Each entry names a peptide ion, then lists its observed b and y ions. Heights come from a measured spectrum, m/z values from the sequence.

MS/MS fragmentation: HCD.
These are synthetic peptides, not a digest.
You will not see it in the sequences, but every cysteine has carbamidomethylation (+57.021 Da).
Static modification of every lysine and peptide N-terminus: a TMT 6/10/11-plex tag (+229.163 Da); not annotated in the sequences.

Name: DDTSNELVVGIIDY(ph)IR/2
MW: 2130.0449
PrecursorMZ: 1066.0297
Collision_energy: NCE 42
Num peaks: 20
175.119 78 y1
288.203 12 y2
345.197 44 b1
460.224 87 b2
531.233 77 y3
561.272 21 b3
646.260 15 y4
648.304 15 b4
759.344 13 y5
762.347 28 b5
872.428 5 y6
891.389 100 b6
929.449 28 y7
1004.473 57 b7
1028.518 17 y8
1103.542 28 b8
1127.586 7 y9
1202.610 7 b9
1240.670 11 y10
1259.632 10 b10

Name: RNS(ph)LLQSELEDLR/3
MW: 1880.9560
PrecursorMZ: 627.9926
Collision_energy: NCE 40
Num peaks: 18
175.119 26 y1
193.639 5 b1 2+
250.661 7 b2 2+
288.203 100 y2
334.160 6 b3 2+
386.271 2 b1
403.230 5 y3
447.244 2 b5 2+
500.314 2 b2
511.273 4 b6 2+
532.273 3 y4
619.311 1 b8 2+
645.357 7 y5
774.399 3 y6
861.431 9 y7
989.490 4 y8
1102.574 2 y9
1215.658 1 y10

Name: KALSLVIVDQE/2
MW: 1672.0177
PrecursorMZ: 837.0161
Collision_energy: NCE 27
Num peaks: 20
276.119 11 y2
391.146 11 y3
486.336 10 b5 2+
490.214 8 y4
535.871 54 b6 2+
587.428 3 b1
592.413 100 b7 2+
603.298 7 y5
641.947 74 b8 2+
658.465 1 b2
699.460 99 b9 2+
702.367 1 y6
763.490 47 b10 2+
771.549 3 b3
858.581 2 b4
971.665 5 b5
1070.734 14 b6
1183.818 14 b7
1282.886 9 b8
1397.913 6 b9

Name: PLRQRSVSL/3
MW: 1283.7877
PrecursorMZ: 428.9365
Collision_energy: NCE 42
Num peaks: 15
132.102 100 y1
219.134 66 y2
298.708 59 b3 2+
318.202 3 y3
327.223 22 b1
362.737 25 b4 2+
423.251 9 y7 2+
440.307 62 b2
440.788 16 b5 2+
484.304 16 b6 2+
533.838 6 b7 2+
561.336 6 y5
596.408 9 b3
689.394 22 y6
724.467 16 b4

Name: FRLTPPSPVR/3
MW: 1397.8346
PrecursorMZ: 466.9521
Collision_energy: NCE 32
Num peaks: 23
175.119 81 y1
267.173 39 b2 2+
274.187 1 y2
278.166 8 y5 2+
323.716 5 b3 2+
326.692 46 y6 2+
371.240 11 y3
374.239 27 b4 2+
377.239 4 b1
422.766 7 b5 2+
458.272 15 y4
471.292 9 b6 2+
511.809 1 y9 2+
514.808 100 b7 2+
533.340 4 b2
555.325 75 y5
563.335 16 b8 2+
612.869 53 b9 2+
652.378 77 y6
747.471 6 b4
753.425 11 y7
866.509 9 y8
1028.609 8 b7

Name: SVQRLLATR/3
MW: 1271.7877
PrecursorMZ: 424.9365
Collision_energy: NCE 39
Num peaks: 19
175.119 89 y1
230.648 2 y4 2+
276.167 17 y2
287.190 1 y5 2+
317.202 40 b1
347.204 76 y3
350.719 58 b4 2+
365.240 8 y6 2+
407.261 21 b5 2+
416.271 100 b2
429.269 9 y7 2+
460.288 100 y4
463.803 43 b6 2+
478.804 14 y8 2+
499.321 44 b7 2+
544.329 35 b3
549.845 30 b8 2+
573.372 66 y5
813.514 2 b5

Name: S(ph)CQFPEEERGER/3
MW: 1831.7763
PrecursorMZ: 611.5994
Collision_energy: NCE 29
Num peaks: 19
175.119 80 y1
259.146 58 y4 2+
323.667 100 y5 2+
361.183 14 y3
388.188 73 y6 2+
397.169 35 b1
501.236 98 y8 2+
517.284 5 y4
557.199 4 b2
574.770 52 y9 2+
638.799 16 y10 2+
685.258 52 b3
718.815 55 y11 2+
829.840 36 b11 2+
832.326 38 b4
1001.465 10 y8
1058.422 10 b6
1187.464 11 b7
1316.507 5 b8

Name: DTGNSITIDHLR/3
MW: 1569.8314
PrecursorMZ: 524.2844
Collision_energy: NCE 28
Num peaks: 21
175.119 5 y1
213.135 4 y3 2+
270.648 2 y4 2+
288.203 4 y2
327.190 6 y5 2+
377.714 22 y6 2+
425.262 21 y3
434.256 3 y7 2+
446.245 4 b2
477.772 3 y8 2+
503.266 9 b3
540.289 29 y4
617.309 27 b4
642.325 2 b10 2+
653.373 28 y5
704.341 71 b5
754.421 100 y6
817.425 12 b6
867.505 6 y7
918.473 5 b7
954.537 2 y8

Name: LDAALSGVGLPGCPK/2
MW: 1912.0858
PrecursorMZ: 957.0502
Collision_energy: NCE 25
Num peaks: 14
458.281 3 b2
473.328 4 y2
600.355 2 b4
713.440 3 b5
787.433 10 y5
800.472 2 b6
857.493 1 b7
956.561 17 b8
957.539 100 y7
1013.583 2 b9
1113.629 1 y9
1126.667 5 b10
1200.661 2 y10
1440.772 1 b13